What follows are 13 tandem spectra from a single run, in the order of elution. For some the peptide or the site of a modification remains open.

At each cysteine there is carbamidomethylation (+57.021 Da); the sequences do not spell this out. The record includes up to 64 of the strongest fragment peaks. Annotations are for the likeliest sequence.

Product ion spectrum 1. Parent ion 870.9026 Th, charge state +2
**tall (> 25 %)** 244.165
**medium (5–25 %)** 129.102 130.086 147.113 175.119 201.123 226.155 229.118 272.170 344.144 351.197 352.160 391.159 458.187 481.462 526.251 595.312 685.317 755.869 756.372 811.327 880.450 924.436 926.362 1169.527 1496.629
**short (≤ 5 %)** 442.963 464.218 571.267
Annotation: 244.165 y(2) | 1169.527 y(10) | 201.123 a(2) | 129.102 y(1)-H2O | 229.118 b(2) | 1496.629 b(13) | 880.450 y(8) | 147.113 y(1) | 226.155 y(2)-H2O | 458.187 b(4) | 352.160 int HVD | 130.086 y(1)-NH3 | 344.144 b(3) | 595.312 y(5) | 571.267 b(5)
Rank 1: DLDNICEGEVHVDPK isolated at M+1
Confidence: confident
Bond coverage: 8 of 14
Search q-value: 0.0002
Source protein: K Homology domain-containing protein (NEMVEDRAFT_v1g211503, A7SFJ6)
Organism: Nematostella vectensis
Observed mass: 1739.791 Da (M+1 peak)

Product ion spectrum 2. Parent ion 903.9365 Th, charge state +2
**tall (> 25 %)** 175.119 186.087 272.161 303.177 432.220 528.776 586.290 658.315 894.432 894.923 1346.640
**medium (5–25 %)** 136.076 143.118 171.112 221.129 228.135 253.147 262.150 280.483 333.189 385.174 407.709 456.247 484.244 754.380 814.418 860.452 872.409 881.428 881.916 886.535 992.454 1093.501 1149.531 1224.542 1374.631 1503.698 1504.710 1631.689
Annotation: 528.776 y(8)++ | 303.177 y(2) | 586.290 y(9)++ | 175.119 y(1) | 894.923 p-NH3++ | 658.315 y(5) | 894.432 p-H2O++ | 432.220 y(3) | 272.161 b(3) | 1504.710 b(13) iso1 | 171.112 b(2) | 814.418 y(6) | 143.118 a(2) | 992.454 b(9) | 1503.698 b(13)
Rank 1: GLTFTDDLERPEEQR isolated at M+1
Confidence: confident
Bond coverage: 9 of 14
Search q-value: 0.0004
Source protein: Eukaryotic translation initiation factor 5 (NEMVEDRAFT_v1g99103, A7RZU8)
Organism: Nematostella vectensis
Observed mass: 1805.858 Da (M+1 peak)

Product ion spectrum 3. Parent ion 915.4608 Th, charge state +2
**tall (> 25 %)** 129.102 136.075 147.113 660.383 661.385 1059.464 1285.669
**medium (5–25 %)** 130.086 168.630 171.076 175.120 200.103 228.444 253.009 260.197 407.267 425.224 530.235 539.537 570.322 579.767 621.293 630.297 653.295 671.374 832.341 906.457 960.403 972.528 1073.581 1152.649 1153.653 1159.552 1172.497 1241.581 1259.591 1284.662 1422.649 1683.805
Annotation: 136.075 immonium Y | 147.113 y(1) | 1059.464 b(11) | 129.102 y(1)-H2O | 832.341 b(8) | 1422.649 b(14) | 260.197 y(2) | 407.267 y(3) | 671.374 y(5) | 906.457 p-NH3++ | 621.293 b(13)-H2O++ | 960.403 b(10) | 630.297 b(13)++ | 130.086 y(1)-NH3 | 1241.581 b(13)-H2O | 530.235 b(11)++ | 1259.591 b(13) | 579.767 b(12)++ | 570.322 y(4)
Rank 1: ATDRDTGDAGVVTYFLK isolated at M+1
Confidence: confident
Bond coverage: 8 of 16
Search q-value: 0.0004
Observed mass: 1828.907 Da (M+1 peak)

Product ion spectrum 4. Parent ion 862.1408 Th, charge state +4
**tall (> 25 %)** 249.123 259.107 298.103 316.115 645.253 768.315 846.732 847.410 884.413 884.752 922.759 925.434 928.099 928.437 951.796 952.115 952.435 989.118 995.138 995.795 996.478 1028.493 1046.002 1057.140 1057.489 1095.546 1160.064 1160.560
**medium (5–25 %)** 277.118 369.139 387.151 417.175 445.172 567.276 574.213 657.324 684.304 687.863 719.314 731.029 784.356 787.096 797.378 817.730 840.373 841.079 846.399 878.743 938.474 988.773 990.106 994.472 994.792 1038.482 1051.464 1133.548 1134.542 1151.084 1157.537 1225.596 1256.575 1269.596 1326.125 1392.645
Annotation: 884.752 y(22)+++ iso1 | 928.437 y(23)+++ iso1 | 249.123 a(2) | 1046.002 y(17)++ | 951.796 y(24)+++ | 846.732 y(21)+++ iso1 | 1160.560 y(19)++ iso1 | 316.115 int GEE | 884.413 y(22)+++ | 259.107 b(2)-H2O | 1095.546 y(18)++ | 928.099 y(23)+++ | 645.253 b(6)-H2O | 996.478 y(8) | 298.103 int GEE-H2O | 1160.064 y(19)++ | 925.434 y(7) | 994.792 y(25)+++ | 1326.125 y(22)++ | 574.213 b(5)-H2O | 277.118 b(2) | 1225.596 y(20)++ | 687.863 y(11)++ | 567.276 y(9)++ | 387.151 int QEE | 445.172 b(4)-H2O | 369.139 int QEE-H2O | 1134.542 y(9) iso1 | 846.399 y(21)+++ | 684.304 y(5) | 797.378 y(6) | 1133.548 y(9) | 1151.084 y(19)-H2O++ | 938.474 y(15)++
Rank 1: EFGEEAMNSMEVSQEEKDKLHAQLTECFK isolated at M+1
Confidence: confident
Bond coverage: 17 of 28
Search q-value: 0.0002
Source protein: Nudix hydrolase domain-containing protein (NEMVEDRAFT_v1g136849, A7SXK7)
Organism: Nematostella vectensis
Observed mass: 3444.534 Da (M+1 peak)

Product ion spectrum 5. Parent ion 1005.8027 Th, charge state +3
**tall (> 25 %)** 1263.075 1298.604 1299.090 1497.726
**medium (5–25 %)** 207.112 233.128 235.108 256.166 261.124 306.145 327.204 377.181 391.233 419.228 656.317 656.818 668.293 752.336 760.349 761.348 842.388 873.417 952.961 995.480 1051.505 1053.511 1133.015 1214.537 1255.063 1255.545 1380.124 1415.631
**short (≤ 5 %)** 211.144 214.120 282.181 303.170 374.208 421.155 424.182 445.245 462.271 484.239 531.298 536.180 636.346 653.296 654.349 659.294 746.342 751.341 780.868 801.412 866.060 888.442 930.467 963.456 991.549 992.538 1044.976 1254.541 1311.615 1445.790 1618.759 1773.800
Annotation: 1263.075 y(20)++ | 1298.604 y(21)++ | 256.166 b(3) | 995.480 y(16)++ | 306.145 int AYA | 1214.537 y(19)++ | 1133.015 y(18)++ | 1380.124 y(22)++ | 391.233 a(4) | 1415.631 y(23)++ | 419.228 b(4) | 873.417 y(14)++ | 1254.541 y(20)-NH3++ | 536.180 int PYCD | 421.155 int PYC | 531.298 y(4)
Rank 1: ALAYAPYCDMLWCETGKPNIEEARR isolated at M+1
Confidence: probable
Bond coverage: 9 of 24
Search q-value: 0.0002
Source protein: isocitrate lyase (NEMVEDRAFT_v1g179675, A7RM89)
Organism: Nematostella vectensis
Observed mass: 3014.386 Da (M+1 peak)

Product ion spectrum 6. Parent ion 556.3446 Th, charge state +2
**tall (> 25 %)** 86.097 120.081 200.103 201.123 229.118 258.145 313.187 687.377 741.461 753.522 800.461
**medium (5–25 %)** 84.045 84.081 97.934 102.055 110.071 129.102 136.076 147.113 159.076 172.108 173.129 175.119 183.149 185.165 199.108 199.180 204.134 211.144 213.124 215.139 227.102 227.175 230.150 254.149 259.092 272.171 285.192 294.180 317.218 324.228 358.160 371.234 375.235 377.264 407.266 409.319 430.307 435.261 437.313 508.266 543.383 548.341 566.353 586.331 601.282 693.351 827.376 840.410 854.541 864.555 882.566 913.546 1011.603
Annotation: 229.118 b(2) | 86.097 immonium L/I | 201.123 a(2) | 753.522 y(7) | 317.218 y(3) | 129.102 y(1)-H2O | 377.264 y(7)++ | 204.134 y(2) | 543.383 y(5) | 84.081 immonium K-NH3 | 882.566 y(8) | 324.228 int PIL | 102.055 immonium E | 437.313 int PILL | 84.045 immonium E-H2O | 864.555 y(8)-H2O | 358.160 b(3) | 1011.603 y(9) | 147.113 y(1)
Rank 1: VEEPILLLGK isolated at M+1
Confidence: confident
Bond coverage: 7 of 9
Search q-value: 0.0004
Source protein: Small ribosomal subunit protein uS9 (NEMVEDRAFT_v1g245162, A7SGN4)
Organism: Nematostella vectensis
Observed mass: 1110.675 Da (M+1 peak)

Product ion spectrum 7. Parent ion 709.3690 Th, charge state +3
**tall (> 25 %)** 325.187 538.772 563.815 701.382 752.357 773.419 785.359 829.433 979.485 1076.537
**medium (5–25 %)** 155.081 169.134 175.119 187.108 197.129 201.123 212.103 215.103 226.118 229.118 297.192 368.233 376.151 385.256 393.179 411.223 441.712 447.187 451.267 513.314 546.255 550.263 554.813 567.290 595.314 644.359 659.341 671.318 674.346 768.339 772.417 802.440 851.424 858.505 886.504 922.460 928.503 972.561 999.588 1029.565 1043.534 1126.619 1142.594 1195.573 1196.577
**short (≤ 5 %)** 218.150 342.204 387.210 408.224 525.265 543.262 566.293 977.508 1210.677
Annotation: 829.433 y(8) | 701.382 y(6) | 773.419 y(7) iso1 | 785.359 b(7) | 325.187 int PVQ | 385.256 y(3) | 772.417 y(7) | 1043.534 y(10) | 567.290 int PVQQN | 175.119 y(1) | 1142.594 y(11) | 411.223 int PVVD | 644.359 y(5) | 928.503 y(9) | 513.314 y(4) | 768.339 b(7)-NH3 | 671.318 b(6) | 1196.577 b(11) iso1 | 368.233 y(3)-NH3 | 1195.573 b(11) | 543.262 b(5)
Rank 1: MSPVQQNPVVDVGAGMQPLR isolated at M+3
Confidence: confident
Bond coverage: 13 of 19
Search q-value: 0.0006
Source protein: Protein DD3-3 (NEMVEDRAFT_v1g237252, A7SGR6)
Organism: Nematostella vectensis
Observed mass: 2125.085 Da (M+3 peak)

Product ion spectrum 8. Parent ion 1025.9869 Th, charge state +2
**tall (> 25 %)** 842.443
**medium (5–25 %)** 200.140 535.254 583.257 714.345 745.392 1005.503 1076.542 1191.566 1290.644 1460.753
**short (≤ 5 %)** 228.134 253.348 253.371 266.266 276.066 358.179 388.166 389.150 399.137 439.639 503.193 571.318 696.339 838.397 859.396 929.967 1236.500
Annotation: 842.443 y(7) | 1290.644 y(11) | 1191.566 y(10) | 583.257 int PPLCD | 200.140 a(2) | 1076.542 y(9) | 1005.503 y(8) | 745.392 y(6) | 1460.753 y(13) | 535.254 y(4) | 696.339 int PPLCDI | 388.166 b(3) | 228.134 b(2) | 859.396 b(8) | 389.150 int LCD | 503.193 b(4) | 276.066 int CD
Rank 1: NLCDSGIVDAYPPLCDIK isolated at M+1
Confidence: confident
Bond coverage: 11 of 17
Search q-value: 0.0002
Source protein: Methionine aminopeptidase 2 (NEMVEDRAFT_v1g181577, A7RT23)
Organism: Nematostella vectensis
Observed mass: 2049.959 Da (M+1 peak)

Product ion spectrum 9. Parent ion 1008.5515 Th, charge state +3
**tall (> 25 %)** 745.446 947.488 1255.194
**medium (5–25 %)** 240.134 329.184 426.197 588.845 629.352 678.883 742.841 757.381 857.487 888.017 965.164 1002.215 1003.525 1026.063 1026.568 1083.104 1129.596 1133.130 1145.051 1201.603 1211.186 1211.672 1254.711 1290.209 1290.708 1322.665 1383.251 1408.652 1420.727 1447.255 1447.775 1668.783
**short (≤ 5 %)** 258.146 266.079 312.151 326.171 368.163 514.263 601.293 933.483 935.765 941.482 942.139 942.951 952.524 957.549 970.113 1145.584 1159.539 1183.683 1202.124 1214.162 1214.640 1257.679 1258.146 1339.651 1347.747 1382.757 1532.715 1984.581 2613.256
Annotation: 745.446 y(14)++ | 1133.130 y(21)++ | 1383.251 y(27)++ iso1 | 1002.215 p-NH3+++ | 1211.186 y(23)++ | 1254.711 y(24)++ | 1290.708 y(25)++ iso1 | 588.845 y(11)++ | 888.017 y(17)++ | 1026.568 y(19)++ iso1 | 240.134 b(2)-H2O | 426.197 b(4)-NH3 | 1447.255 y(28)++ | 1290.209 y(25)++ | 329.184 b(3) | 1026.063 y(19)++ | 757.381 b(8) | 514.263 b(5) | 1382.757 y(27)++ | 601.293 b(6) | 312.151 b(3)-NH3 | 952.524 y(18)++ | 258.146 b(2)
Rank 1: KEANASGVTLFEGLDSILPPSRPSGLPLR isolated at M+2
Confidence: probable
Bond coverage: 12 of 28
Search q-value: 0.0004
Observed mass: 3022.633 Da (M+2 peak)

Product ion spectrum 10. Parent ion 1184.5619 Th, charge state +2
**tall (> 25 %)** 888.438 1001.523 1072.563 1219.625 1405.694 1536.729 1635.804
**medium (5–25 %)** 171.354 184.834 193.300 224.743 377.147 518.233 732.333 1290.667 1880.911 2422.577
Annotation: 888.438 y(8) | 1536.729 y(14) | 1001.523 y(9) | 1635.804 y(15) | 1405.694 y(13) | 1072.563 y(10) | 1219.625 y(11) | 1290.667 y(12)
Rank 1: VDGDTMIVMDAFALPVEGTETR isolated at M+1
Confidence: probable
Bond coverage: 8 of 21
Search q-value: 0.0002
Source protein: COP9 signalosome complex subunit 5 (NEMVEDRAFT_v1g182399, A7RVE8)
Organism: Nematostella vectensis
Observed mass: 2367.109 Da (M+1 peak)

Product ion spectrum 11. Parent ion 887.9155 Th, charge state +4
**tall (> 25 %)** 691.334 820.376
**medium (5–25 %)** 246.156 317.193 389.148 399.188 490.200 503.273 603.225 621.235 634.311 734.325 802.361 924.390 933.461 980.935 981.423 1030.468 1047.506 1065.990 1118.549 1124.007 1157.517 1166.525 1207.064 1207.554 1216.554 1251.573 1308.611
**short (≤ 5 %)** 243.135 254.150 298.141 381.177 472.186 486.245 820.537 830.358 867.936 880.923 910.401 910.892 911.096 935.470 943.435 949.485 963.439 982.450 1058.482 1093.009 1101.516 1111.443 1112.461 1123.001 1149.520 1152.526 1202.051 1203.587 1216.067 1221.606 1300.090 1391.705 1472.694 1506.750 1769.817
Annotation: 820.376 y(7) | 691.334 y(6) | 503.273 y(4) | 1047.506 y(9) | 1157.517 b(22)-H2O++ | 933.461 y(8) | 1207.554 b(23)-NH3++ | 1308.611 b(25)++ | 317.193 y(3) | 1030.468 y(9)-NH3 | 1166.525 b(22)++ | 802.361 y(7)-H2O | 634.311 y(5) | 389.148 b(3) | 1207.064 b(23)-H2O++ | 1118.549 y(10) | 1251.573 b(24)++ | 490.200 b(4) | 246.156 y(2) | 1101.516 y(10)-NH3 | 472.186 b(4)-H2O | 486.245 y(4)-NH3 | 1216.067 b(23)++ | 243.135 int IE | 1300.090 b(25)-NH3++
Rank 1: DLCTTIDFDPDKAM[+15.9949]GHIVAGGTVANIEGMWAAR
Confidence: unlikely
Observed mass: 3547.633 Da

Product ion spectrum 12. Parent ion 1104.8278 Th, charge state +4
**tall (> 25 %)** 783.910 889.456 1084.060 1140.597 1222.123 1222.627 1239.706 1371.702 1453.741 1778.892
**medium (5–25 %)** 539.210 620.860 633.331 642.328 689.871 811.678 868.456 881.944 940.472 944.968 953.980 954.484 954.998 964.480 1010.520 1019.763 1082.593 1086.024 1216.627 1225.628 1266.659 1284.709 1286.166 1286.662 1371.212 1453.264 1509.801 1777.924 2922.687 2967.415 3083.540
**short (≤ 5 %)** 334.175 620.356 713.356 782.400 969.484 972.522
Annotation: 889.456 y(16)++ | 1222.627 y(21)++ iso1 | 1084.060 y(19)++ | 1371.702 y(24)++ | 1239.706 y(11) | 783.910 y(14)++ | 1222.123 y(21)++ | 1140.597 y(20)++ | 944.968 y(17)-H2O++ | 954.484 y(17)++ iso1 | 1010.520 y(18)++ | 1777.924 y(16) | 1286.662 y(22)++ | 633.331 b(11)-H2O++ | 953.980 y(17)++ | 868.456 b(7) | 689.871 b(12)-H2O++ | 642.328 b(11)++ | 1082.593 b(9) | 620.860 y(11)++ iso1 | 539.210 int PNPDD | 620.356 y(11)++ | 334.175 int IYG
Rank 1: EDWKPVLTINSIIYGLQ[+0.9840]YLFLEPNPDDPLNKEAAEVLR isolated at M+2
Confidence: possible
Also possible: EDWKPVLTIN[+0.9840]SIIYGLQYLFLEPNPDDPLNKEAAEVLR isolated at M+2 (unlikely); EDWKPVLTINSIIYGLQYLFLEPNPDDPLNKEAAEVLR isolated at M+3 (unlikely)
The 1 Da shift has two readings: isotope or deamidation.
Source protein: E2 NEDD8-conjugating enzyme (NEMVEDRAFT_v1g171977, A7SLW2)
Organism: Nematostella vectensis
Observed mass: 4415.282 Da (M+2 peak)

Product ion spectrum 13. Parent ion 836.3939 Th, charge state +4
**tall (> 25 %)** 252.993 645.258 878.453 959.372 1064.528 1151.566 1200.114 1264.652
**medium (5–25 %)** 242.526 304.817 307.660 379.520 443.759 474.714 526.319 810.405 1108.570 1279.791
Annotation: 959.372 b(8) | 878.453 y(8) | 1151.566 y(10) | 1064.528 y(9) | 1264.652 y(11)
Rank 1: VPECTQDEMQAAVDAAAAAFLSWSESSVLTR isolated at M+2
Confidence: possible
Observed mass: 3341.546 Da (M+2 peak)

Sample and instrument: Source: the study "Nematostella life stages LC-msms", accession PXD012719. The biological source of the sample is Nematostella vectensis. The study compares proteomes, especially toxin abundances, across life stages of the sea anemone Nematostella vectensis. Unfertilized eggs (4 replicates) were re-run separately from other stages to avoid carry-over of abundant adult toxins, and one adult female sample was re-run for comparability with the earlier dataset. Eggs dejellied with cysteine; lysis in 8 M urea/ammonium bicarbonate, DTT/iodoacetamide, trypsin digestion, C18 StageTip desalting; nanoUHPLC 180-min gradient on 50 cm PepMap C18, Q Exactive Plus, data-dependent top-15 HCD. Proteins were cut into peptides with trypsin. Fragmentation used: HCD.